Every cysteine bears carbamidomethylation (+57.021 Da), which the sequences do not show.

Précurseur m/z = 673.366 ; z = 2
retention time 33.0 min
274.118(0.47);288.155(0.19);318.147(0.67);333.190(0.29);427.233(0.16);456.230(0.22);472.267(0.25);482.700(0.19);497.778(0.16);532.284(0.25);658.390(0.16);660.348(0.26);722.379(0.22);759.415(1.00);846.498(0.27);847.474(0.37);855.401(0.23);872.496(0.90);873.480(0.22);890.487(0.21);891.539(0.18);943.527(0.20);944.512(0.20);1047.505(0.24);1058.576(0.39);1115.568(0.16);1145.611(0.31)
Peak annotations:
333.19,y2
532.28,y4
660.35,y5
759.42,y6
872.50,y7
1058.58,y8
1145.61,y9
288.16,b3
456.23,b4-H2O
274.12,internal SW
Sequence: SLSWIVQQAWK - very high
Modified residues: none | Theoretical neutral mass: 1344.7190 Da | Explained intensity: 51% | Cleavages seen: 7 of 10 | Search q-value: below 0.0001 | Precursor neutral mass: 1344.717 Da | Order taken from the database: S1-L2, Q8-A9, W10-K11

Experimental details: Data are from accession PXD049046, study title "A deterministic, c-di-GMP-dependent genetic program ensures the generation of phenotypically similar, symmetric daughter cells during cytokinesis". Material from Myxococcus xanthus was analysed. Recorded for this sample: material: cells; treatment: biotin 100 µM and cephalexin 35 µg/ml; time: 4 h; medium: 1% CTT liquid medium; extract: streptavidin enrichment of biotinylated proteins, on-bead tryptic digest. Digestion protease: trypsin. Measured on Orbitrap Exploris 480 (HCD).